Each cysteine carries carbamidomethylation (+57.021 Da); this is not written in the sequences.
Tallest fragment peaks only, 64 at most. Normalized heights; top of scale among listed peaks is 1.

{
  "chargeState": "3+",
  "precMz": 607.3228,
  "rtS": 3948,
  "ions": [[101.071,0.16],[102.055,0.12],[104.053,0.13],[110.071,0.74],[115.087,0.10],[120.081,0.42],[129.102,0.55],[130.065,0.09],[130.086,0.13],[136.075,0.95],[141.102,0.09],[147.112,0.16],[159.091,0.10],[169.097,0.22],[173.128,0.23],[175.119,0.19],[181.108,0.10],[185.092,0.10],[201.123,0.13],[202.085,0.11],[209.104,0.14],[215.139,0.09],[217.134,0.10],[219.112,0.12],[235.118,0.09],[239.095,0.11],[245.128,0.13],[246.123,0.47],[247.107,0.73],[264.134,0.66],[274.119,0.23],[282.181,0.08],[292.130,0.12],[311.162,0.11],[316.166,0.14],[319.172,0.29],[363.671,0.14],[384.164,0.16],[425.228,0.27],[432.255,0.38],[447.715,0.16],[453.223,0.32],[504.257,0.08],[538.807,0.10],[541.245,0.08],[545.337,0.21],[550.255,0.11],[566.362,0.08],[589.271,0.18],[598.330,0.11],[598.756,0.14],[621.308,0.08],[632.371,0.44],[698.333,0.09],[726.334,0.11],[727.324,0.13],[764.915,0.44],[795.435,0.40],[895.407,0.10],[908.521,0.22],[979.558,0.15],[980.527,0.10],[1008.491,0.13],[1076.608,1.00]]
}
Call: QYPFAHPAIYSLLSGR
Reliability: confident
Molecular formula: C86H126N22O22 | Mass error: +2.7 ppm | Matched intensity: 71% | Backbone bonds with an ion: 10 of 15 | Taxon: Homo sapiens | Neutral mass: 1818.947 Da | Order taken from the database: Q1-Y2, P3-H6, S14-G15
Peak assignments: 175.119 y1, 319.172 y3, 432.255 y4, 545.337 y5, 632.371 y6, 795.435 y7, 908.521 y8, 979.558 y9, 1076.608 y10, 538.807 y10 2+, 764.915 y14 2+, 292.130 b2, 598.330 y11-H2O 2+, 274.119 b2-H2O, 589.271 b5-H2O, 726.334 b6-H2O, 727.324 b6-NH3, 363.671 b6-H2O 2+, 895.407 b8-NH3, 447.715 b8-H2O 2+, 1008.491 b9-NH3, 504.257 b9-H2O 2+, 101.071 a1, 264.134 a2, 141.102 internal PA-CO, 169.097 internal PA, 173.128 internal SL-CO, 181.108 internal AH-CO, 201.123 internal SL, 209.104 internal AH, 217.134 internal PF-CO, 219.112 internal FA, 235.118 internal HP, 245.128 internal PF, 282.181 internal PAI, 316.166 internal PFA, 453.223 internal PFAH, 110.071 H immonium, 120.081 F immonium, 136.075 Y immonium

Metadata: The sample was sourced from Homo sapiens. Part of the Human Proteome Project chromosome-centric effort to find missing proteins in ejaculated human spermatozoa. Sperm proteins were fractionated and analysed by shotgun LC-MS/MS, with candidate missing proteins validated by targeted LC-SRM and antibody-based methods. Enzyme: trypsin. Dissociation method: HCD.